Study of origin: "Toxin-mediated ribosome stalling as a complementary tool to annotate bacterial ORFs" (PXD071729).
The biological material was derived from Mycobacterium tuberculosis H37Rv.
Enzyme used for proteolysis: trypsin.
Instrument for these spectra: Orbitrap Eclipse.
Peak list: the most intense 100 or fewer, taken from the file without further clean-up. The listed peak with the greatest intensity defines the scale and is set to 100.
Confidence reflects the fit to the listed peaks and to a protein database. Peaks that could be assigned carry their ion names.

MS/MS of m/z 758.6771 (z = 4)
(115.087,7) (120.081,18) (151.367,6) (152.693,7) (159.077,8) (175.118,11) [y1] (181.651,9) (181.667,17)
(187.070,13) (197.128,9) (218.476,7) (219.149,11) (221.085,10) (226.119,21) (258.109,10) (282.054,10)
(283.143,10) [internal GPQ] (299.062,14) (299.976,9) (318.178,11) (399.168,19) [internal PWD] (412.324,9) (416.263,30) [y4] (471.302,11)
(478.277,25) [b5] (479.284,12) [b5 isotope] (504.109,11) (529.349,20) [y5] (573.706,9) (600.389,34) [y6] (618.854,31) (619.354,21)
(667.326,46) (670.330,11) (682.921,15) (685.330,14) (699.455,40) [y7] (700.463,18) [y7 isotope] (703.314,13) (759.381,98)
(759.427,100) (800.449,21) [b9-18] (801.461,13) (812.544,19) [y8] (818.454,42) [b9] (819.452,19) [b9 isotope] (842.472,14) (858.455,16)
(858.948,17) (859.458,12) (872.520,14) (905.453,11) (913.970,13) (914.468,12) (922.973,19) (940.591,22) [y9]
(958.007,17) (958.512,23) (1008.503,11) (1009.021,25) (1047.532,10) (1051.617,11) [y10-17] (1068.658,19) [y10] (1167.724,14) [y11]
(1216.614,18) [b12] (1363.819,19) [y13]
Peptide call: VAHGLPAATPWDIGGPQPVVQQLVALGAIR (90%)
Calculated mass: 3030.6767 Da
Precursor mass error: +0.9 ppm
Share of listed intensity explained: 34%
Backbone bonds with an ion: 13 of 29
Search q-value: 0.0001
From protein: Methyltransferase domain-containing protein (Rv2675c, I6Y1G8)
Location: 22-51
Observed mass: 3030.679 Da
Order taken from the database: V1-L5, P6-T9, P10-D12, I13-Q17, P18-V19, G27-I29